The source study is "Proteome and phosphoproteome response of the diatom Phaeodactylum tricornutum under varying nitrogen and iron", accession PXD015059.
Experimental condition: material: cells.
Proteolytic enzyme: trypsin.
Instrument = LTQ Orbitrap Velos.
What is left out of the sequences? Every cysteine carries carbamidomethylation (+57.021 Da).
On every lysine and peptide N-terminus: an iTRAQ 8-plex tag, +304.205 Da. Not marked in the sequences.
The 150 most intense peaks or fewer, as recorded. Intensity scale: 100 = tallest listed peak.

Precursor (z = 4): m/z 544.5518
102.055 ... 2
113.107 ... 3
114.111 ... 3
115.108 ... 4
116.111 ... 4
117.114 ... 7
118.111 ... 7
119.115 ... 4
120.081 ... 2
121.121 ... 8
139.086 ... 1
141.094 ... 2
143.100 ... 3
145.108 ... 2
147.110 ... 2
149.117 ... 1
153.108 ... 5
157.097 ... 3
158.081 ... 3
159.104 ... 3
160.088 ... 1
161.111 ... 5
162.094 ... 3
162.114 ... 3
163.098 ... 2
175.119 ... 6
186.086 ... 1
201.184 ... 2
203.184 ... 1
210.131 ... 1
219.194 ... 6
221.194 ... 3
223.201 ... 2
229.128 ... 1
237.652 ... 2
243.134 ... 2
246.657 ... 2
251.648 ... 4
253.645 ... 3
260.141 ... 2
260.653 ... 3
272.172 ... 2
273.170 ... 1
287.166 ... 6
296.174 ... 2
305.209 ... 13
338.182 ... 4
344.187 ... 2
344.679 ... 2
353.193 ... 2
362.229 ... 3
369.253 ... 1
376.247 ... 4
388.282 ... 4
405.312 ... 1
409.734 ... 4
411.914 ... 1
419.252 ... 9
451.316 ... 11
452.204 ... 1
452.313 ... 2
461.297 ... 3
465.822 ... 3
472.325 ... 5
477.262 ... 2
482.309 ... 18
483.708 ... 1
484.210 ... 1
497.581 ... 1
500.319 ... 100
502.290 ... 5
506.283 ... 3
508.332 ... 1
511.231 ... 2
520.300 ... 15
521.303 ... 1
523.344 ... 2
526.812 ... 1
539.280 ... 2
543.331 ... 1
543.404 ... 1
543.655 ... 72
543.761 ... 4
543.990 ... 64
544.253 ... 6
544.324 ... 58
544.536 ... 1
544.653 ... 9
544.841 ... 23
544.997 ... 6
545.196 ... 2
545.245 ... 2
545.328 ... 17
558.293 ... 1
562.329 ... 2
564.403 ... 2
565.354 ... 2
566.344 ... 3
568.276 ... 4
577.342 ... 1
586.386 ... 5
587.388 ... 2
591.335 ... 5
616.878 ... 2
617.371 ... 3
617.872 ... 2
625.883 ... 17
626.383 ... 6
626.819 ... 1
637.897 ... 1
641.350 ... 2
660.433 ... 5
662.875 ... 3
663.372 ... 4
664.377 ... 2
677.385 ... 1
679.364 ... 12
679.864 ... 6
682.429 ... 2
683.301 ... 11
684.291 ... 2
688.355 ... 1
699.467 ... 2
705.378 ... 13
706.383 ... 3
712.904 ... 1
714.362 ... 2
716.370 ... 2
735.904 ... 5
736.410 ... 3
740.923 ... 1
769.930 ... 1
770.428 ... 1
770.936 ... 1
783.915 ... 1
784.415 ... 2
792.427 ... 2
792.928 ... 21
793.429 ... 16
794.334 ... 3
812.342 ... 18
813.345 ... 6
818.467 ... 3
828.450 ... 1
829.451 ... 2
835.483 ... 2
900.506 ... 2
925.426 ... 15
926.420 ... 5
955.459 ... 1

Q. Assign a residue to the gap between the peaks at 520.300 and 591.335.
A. The gap is 71.035, which matches alanine (A), residue mass 71.037.

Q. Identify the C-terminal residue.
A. It is arginine (R).

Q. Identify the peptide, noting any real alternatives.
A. NTANLKIEDTEYR
Assignment confidence: 0.99

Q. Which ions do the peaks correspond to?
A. imm E = 102.06; reporter ion = 113.11; reporter ion = 114.11; reporter ion = 115.11; reporter ion = 116.11; reporter ion = 117.11; reporter ion = 118.11; reporter ion = 119.12; reporter ion = 121.12; y(1) = 175.12; y(2) = 338.18; b(1) = 419.25; b(2)-H2O = 502.29; b(2) = 520.30; b(2) iso1 = 521.30; y(4) = 568.28; b(3) = 591.34; b(6)-H2O²⁺ = 616.88; b(6)-NH3²⁺ = 617.37; b(6)-NH3²⁺ iso1 = 617.87; b(6)²⁺ = 625.88; b(6)²⁺ iso1 = 626.38; internal NLK = 660.43; a(4) = 677.39; y(8)²⁺ = 679.36; y(8)²⁺ iso1 = 679.86; b(7)²⁺ = 682.43; y(5) = 683.30; b(4)-NH3 = 688.36; b(4) = 705.38; b(4) iso1 = 706.38; y(9)²⁺ = 735.90; y(9)²⁺ iso1 = 736.41; y(10)-H2O²⁺ = 783.92; y(10)-NH3²⁺ = 784.42; y(10)²⁺ = 792.93; y(10)²⁺ iso1 = 793.43; y(6)-H2O = 794.33; y(6) = 812.34; y(6) iso1 = 813.35; b(5) = 818.47; y(11)²⁺ = 828.45; y(7) = 925.43

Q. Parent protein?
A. Ribosomal protein S2 (rps2, A0A6G7IUY6), residues 28 to 40.